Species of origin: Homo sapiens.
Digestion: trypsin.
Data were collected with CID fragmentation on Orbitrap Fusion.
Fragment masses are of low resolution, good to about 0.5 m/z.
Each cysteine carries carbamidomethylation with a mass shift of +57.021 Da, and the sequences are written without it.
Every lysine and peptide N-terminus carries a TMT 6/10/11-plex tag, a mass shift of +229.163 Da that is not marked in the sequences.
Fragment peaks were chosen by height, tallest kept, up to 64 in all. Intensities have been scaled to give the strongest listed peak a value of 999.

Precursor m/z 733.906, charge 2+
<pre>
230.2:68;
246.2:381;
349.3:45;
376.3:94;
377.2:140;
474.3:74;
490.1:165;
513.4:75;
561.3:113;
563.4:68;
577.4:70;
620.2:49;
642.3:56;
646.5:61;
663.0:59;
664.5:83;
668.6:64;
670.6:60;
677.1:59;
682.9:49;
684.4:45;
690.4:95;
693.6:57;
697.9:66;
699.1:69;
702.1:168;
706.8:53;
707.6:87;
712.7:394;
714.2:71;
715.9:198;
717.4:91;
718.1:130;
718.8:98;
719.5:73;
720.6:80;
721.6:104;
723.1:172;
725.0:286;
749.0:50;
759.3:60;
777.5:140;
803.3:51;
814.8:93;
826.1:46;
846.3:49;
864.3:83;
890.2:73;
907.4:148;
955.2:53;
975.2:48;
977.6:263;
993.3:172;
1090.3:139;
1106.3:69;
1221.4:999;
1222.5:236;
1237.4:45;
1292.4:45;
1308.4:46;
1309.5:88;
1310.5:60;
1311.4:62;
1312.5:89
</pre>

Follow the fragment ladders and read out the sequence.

For the precursor at m/z 733.906 in charge state 2+, the neutral mass is 1465.797 Da.

Take water plus a proton (19.018) as the start and read the y series from the C-terminus:
y2 246.2: +227.2 = perhaps A + R, or L/I + N, or Q + V (order unknown)
y4 474.3: +228.1 = perhaps D + L/I, or E + V, or M + P, or N + N (order unknown)
y6 690.4: +216.1 = perhaps D + T, or E + S (order unknown)
y7 803.3: +112.9 = L/I
y9 977.6: +174.3 = maybe S + S
The gap from the last y ion to the whole peptide (MH+) is 489.2, which corresponds to perhaps E + M, or F + L/I, or L/I + M(+15.99), or P + Y, after taking off the terminal +229.16 (order unknown)

b series, read from the N-terminus, beginning at a proton (1.007):
b1 377.2: +376.2 = F with the terminal +229.16
b2 490.1: +112.9 = L/I
b3 577.4: +87.3 = S
b4 664.5: +87.1 = S
b5 777.5: +113.0 = L/I
b6 864.3: +86.8 = S
b7 993.3: +129.0 = E
b9 1221.4: +228.1 = perhaps D + L/I, or E + V, or M + P, or N + N (order unknown)
Between the last b ion and the whole peptide (MH+ - H2O): 227.4 = perhaps A + R, or L/I + N, or Q + V (order unknown)

So far the sequence reads FLSSLSE[gap 228.1][gap 227.2], with masses in place of the unread parts. L = Leu or Ile.

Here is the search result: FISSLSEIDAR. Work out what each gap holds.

The gap of 228.1 is ID, calculated 228.111.
The gap of 227.2 is AR, calculated 227.138.
Its calculated mass is 1465.798 Da, and the precursor gives 1465.797.

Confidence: 0.99
Fragment annotation: 246.2 -> y2; 349.3 -> a1; 377.2 -> b1; 474.3 -> y4; 490.1 -> b2; 577.4 -> b3; 646.5 -> b4-H2O; 664.5 -> b4; 690.4 -> y6; 725.0 -> precursor-H2O++; 777.5 -> b5; 803.3 -> y7; 846.3 -> b6-H2O; 864.3 -> b6; 977.6 -> y9; 993.3 -> b7; 1221.4 -> b9; 1222.5 -> b9 iso1